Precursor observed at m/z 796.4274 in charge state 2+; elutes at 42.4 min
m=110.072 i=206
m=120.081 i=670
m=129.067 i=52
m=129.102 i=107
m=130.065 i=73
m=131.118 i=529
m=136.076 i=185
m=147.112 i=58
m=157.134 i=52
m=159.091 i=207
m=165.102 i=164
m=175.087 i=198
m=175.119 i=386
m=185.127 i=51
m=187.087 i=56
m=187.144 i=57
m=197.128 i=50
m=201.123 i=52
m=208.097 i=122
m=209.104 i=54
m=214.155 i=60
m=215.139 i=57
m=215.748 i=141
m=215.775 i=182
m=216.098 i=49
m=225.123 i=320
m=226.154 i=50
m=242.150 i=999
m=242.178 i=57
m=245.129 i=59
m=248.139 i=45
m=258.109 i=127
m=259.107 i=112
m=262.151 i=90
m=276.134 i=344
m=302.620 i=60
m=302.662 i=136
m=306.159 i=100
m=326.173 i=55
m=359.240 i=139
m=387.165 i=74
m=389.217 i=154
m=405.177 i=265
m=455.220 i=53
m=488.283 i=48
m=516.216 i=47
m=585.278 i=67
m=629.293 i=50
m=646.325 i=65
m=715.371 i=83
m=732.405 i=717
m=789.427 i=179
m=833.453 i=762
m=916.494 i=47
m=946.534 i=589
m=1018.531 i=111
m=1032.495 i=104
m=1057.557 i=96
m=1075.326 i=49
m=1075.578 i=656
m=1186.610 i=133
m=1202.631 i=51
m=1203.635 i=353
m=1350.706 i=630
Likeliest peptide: LQFQEITPFEALR (99%)
Mass error: -0.2 ppm; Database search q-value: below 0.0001; Species: Echinococcus multilocularis; Precursor neutral mass: 1590.840 Da
Assigned peaks:
m=110.072 i=206 = n/a
m=120.081 i=670 = imm. F
m=129.067 i=52 = n/a
m=129.102 i=107 = n/a
m=130.065 i=73 = n/a
m=131.118 i=529 = n/a
m=136.076 i=185 = n/a
m=147.112 i=58 = n/a
m=157.134 i=52 = int. AL-CO
m=159.091 i=207 = n/a
m=165.102 i=164 = n/a
m=175.087 i=198 = n/a
m=175.119 i=386 = y1
m=185.127 i=51 = int. AL
m=187.087 i=56 = n/a
m=187.144 i=57 = int. IT-CO
m=197.128 i=50 = int. IT-H2O
m=201.123 i=52 = n/a
m=208.097 i=122 = n/a
m=209.104 i=54 = n/a
m=214.155 i=60 = a2
m=215.139 i=57 = int. IT
m=215.748 i=141 = n/a
m=215.775 i=182 = n/a
m=216.098 i=49 = n/a
m=225.123 i=320 = b2-NH3
m=226.154 i=50 = n/a
m=242.150 i=999 = b2
m=242.178 i=57 = n/a
m=245.129 i=59 = int. PF
m=248.139 i=45 = int. QF-CO
m=258.109 i=127 = int. QE
m=259.107 i=112 = n/a
m=262.151 i=90 = n/a
m=276.134 i=344 = int. QF
m=302.620 i=60 = n/a
m=302.662 i=136 = n/a
m=306.159 i=100 = n/a
m=326.173 i=55 = n/a
m=359.240 i=139 = y3
m=387.165 i=74 = int. FQE-H2O
m=389.217 i=154 = b3
m=405.177 i=265 = int. FQE
m=455.220 i=53 = n/a
m=488.283 i=48 = y4
m=516.216 i=47 = n/a
m=585.278 i=67 = n/a
m=629.293 i=50 = b5-NH3
m=646.325 i=65 = b5
m=715.371 i=83 = y6-NH3
m=732.405 i=717 = y6
m=789.427 i=179 = n/a
m=833.453 i=762 = y7
m=916.494 i=47 = n/a
m=946.534 i=589 = y8
m=1018.531 i=111 = n/a
m=1032.495 i=104 = n/a
m=1057.557 i=96 = n/a
m=1075.326 i=49 = n/a
m=1075.578 i=656 = y9
m=1186.610 i=133 = y10-NH3
m=1202.631 i=51 = n/a
m=1203.635 i=353 = y10
m=1350.706 i=630 = y11

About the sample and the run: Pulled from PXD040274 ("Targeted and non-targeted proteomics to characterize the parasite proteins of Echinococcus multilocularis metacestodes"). Sample: Echinococcus multilocularis. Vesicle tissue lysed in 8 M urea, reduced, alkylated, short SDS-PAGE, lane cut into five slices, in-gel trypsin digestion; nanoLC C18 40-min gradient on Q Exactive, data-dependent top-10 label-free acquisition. Experimental condition: material: metacestode vesicle tissue; method: nanoLC C18, Q Exactive, data-dependent label-free. The proteins had been digested by trypsin. The data were collected using HCD fragmentation.